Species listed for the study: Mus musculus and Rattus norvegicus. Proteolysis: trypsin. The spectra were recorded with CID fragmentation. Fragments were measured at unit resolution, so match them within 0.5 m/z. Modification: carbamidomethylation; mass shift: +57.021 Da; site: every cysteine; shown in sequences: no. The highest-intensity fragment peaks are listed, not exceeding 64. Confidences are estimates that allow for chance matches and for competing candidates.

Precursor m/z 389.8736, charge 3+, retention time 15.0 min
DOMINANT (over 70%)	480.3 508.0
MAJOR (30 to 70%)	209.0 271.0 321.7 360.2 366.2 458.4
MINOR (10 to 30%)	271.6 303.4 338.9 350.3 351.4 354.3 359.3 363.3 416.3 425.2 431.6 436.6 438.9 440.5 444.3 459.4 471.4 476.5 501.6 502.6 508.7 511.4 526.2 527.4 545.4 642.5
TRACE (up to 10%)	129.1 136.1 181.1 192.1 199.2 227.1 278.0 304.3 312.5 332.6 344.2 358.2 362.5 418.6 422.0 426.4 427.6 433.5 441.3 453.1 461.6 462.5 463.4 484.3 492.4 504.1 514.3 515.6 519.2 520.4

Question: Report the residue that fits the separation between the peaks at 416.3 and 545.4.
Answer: The observed gap, 129.1, agrees with the residue mass of glutamate (E), 129.0.

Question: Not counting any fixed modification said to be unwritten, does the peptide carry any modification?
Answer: No, nothing to report.

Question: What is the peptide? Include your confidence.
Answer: {"AHSETPEIRK": "99%"}

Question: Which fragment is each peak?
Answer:
| m/z | ion |
|---|---|
| 416.3 | y3 |
| 545.4 | y4 |
| 642.5 | y5 |
| 321.7 | y5++ |
| 480.3 | y8++ |
| 425.2 | b4 |
| 526.2 | b5 |
| 433.5 | b8++ |
| 511.4 | b9++ |
| 129.1 | y1-H2O |
| 527.4 | y4-H2O |
| 181.1 | a2 |
| 209.0 | b2 or y3++ |
| 303.4 | y2 or b6-H2O++ |

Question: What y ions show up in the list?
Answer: y3, y4, y5 and y8.